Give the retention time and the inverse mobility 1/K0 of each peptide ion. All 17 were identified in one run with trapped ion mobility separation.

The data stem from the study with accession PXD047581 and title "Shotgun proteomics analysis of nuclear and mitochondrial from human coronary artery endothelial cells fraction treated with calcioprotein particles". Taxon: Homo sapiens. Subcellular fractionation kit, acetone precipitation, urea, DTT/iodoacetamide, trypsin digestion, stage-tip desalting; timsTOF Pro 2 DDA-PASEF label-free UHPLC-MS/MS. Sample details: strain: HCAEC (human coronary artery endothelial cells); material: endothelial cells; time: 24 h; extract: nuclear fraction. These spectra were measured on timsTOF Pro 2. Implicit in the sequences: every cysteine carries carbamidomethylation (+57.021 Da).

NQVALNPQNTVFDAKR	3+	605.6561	22.3	0.872
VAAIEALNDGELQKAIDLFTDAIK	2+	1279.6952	52.8	1.390
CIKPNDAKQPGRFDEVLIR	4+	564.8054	19.7	0.888
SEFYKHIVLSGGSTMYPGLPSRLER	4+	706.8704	32.8	0.993
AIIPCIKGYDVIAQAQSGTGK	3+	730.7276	35.8	0.997
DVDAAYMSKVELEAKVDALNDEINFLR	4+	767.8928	47.8	0.986
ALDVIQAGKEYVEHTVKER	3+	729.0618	31.7	1.004
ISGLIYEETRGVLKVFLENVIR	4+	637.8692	52.2	0.912
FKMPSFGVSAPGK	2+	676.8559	29.0	0.980
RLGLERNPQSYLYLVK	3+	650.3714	30.7	0.904
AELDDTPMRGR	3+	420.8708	11.1	0.743
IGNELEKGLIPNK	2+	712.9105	21.7	1.007
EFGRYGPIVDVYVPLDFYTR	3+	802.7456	49.4	0.946
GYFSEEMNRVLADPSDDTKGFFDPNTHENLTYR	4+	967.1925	41.4	1.051
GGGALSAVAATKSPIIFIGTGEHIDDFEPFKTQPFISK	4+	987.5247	47.5	1.205
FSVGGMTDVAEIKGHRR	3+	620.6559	18.6	0.902
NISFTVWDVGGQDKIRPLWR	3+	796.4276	43.3	1.002